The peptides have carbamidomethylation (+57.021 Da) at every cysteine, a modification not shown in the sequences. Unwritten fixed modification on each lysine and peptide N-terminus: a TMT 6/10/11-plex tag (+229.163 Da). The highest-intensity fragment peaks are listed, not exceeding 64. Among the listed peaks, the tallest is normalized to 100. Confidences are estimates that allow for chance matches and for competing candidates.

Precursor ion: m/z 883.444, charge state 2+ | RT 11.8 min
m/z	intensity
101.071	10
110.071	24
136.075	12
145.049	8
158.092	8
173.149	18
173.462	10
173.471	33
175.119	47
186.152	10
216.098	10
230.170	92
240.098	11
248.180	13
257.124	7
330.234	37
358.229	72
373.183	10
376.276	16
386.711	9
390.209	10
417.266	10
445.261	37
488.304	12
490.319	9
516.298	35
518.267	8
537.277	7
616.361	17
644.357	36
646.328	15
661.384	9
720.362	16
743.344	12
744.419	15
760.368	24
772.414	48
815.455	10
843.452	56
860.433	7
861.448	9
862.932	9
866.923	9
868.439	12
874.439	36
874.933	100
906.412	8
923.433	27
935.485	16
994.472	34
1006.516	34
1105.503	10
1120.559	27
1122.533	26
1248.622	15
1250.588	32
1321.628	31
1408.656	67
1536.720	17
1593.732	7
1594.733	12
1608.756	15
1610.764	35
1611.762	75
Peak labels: 175.119 -> y1 +R, 390.209 -> y3 +SQ, 518.267 -> y4 +Q, 646.328 -> y5 +Q, 760.368 -> y6 +N, 923.433 -> y7 +Y, 994.472 -> y8 +A, 1122.533 -> y9 +Q, 1250.588 -> y10 +Q, 1321.628 -> y11 +A, 1408.656 -> y12 +S, 358.229 -> b1 +Q, 445.261 -> b2 +S, 516.298 -> b3 +A, 644.357 -> b4 +Q, 772.414 -> b5 +Q, 843.452 -> b6 +A, 1006.516 -> b7 +Y, 1120.559 -> b8 +N, 1248.622 -> b9 +Q, 158.092 -> y1-NH3, 373.183 -> y3-NH3, 743.344 -> y6-NH3, 906.412 -> y7-NH3, 1105.503 -> y9-NH3, 330.234 -> a1, 417.266 -> a2, 488.304 -> a3, 616.361 -> a4, 744.419 -> a5, 815.455 -> a6, 874.439 -> precursor-H2O++, 874.933 -> precursor-NH3++, 216.098 -> int(QS), 257.124 -> int(QQ), 101.071 -> Imm-Q, 136.075 -> Imm-Y, 230.170 -> whole tag
Proposed sequence: QSAQQAYNQQSQR (confidence 99%)
Elemental formula: C69[13C]4H117N24[15N]O26; Calculated monoisotopic mass: 1764.8706 Da; Explained intensity: 72%; Bond coverage: 11 of 12; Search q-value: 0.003; Protein: LysM domain-containing protein (CTHT_0025200, G0S5W8); Location: 17-29; Species: Chaetomium thermophilum; Measured neutral mass: 1764.873 Da; Termini: one end was not made by the enzyme

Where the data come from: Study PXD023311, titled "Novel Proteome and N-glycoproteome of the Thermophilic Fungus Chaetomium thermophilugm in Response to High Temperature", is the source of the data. Sample: Thermochaetoides thermophila. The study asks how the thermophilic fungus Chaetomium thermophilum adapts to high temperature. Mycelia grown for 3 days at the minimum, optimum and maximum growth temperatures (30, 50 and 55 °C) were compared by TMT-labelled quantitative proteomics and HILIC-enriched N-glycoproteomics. Conditions of this sample: strain: CGMCC 3.17990; material: mycelium; medium: CCM medium; time: 3 days growth; temperature: 30, 50 and 55 °C mixed in one TMT set; fraction: 3. Cleavage enzyme: trypsin. Instrument: Q Exactive Plus (fragmentation by HCD).